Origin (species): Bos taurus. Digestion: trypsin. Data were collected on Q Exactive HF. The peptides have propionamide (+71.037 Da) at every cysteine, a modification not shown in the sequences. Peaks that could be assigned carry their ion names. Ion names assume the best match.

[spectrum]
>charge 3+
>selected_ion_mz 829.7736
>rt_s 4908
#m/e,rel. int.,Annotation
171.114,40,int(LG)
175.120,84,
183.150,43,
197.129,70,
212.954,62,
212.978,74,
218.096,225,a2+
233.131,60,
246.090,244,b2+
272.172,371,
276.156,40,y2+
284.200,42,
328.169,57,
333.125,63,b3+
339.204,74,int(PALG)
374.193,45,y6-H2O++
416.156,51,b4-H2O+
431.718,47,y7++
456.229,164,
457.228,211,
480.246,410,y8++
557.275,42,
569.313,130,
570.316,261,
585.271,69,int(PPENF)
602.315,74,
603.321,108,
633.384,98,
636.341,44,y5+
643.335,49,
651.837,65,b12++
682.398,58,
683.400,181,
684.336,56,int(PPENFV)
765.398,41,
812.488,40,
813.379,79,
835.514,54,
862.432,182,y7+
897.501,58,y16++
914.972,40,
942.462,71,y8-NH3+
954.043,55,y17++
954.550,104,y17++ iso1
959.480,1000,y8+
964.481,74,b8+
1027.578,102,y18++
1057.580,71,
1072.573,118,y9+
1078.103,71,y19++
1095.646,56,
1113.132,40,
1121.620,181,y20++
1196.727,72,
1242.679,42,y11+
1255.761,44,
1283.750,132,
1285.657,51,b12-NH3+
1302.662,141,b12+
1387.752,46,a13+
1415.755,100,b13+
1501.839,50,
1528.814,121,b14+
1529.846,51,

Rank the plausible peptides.
1) NMSTFINRPALGILPPENFVEK, probability 99%

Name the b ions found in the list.
b2, b3, b8, b12, b13 and b14.

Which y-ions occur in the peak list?
y2, y5, y7, y8, y9, y11, y16, y17, y18, y19 and y20.

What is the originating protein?
4-aminobutyrate aminotransferase, mitochondrial (ABAT, F1MFB7), residues 121 to 142.